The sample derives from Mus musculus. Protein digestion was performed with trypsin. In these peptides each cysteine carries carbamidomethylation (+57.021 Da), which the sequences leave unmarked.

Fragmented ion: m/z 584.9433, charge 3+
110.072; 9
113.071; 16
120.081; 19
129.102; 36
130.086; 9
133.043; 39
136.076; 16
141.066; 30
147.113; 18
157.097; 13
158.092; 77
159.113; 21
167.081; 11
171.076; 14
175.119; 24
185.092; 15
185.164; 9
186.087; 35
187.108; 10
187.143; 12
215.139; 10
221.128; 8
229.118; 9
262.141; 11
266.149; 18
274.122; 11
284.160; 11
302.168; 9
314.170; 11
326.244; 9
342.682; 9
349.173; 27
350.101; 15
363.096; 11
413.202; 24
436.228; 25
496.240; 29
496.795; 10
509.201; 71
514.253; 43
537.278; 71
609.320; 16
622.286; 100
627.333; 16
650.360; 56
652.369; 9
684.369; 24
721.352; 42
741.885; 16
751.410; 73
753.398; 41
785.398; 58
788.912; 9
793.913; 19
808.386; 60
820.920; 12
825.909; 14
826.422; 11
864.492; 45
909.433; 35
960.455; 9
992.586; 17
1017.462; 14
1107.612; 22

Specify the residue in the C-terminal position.
Lysine [K].

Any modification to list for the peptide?
No.

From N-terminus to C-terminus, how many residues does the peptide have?
Its length is 16 residues.

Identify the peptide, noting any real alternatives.
- PSVETLGCTSVICSDK (almost certain)

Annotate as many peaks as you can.
129.102 (y1-H2O) | 130.086 (y1-NH3) | 133.043 (immonium C(cam)) | 147.113 (y1) | 157.097 (a2) | 167.081 (b2-H2O) | 185.092 (b2) | 262.141 (y2) | 266.149 (b3-H2O) | 284.160 (b3) | 349.173 (y3) | 363.096 (internal CSD) | 413.202 (b4) | 496.240 (b5-H2O) | 509.201 (y4) | 514.253 (b5) | 609.320 (b6-H2O) | 622.286 (y5) | 627.333 (b6) | 721.352 (y6) | 808.386 (y7) | 909.433 (y8)

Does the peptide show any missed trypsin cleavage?
No, none.

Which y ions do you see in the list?
y1, y2, y3, y4, y5, y6, y7 and y8.

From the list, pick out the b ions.
b2, b3, b4, b5 and b6.

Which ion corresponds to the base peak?
What appears at m/z 622.286 is y5, namely the last 5 residues (ICSDK), charge 1+.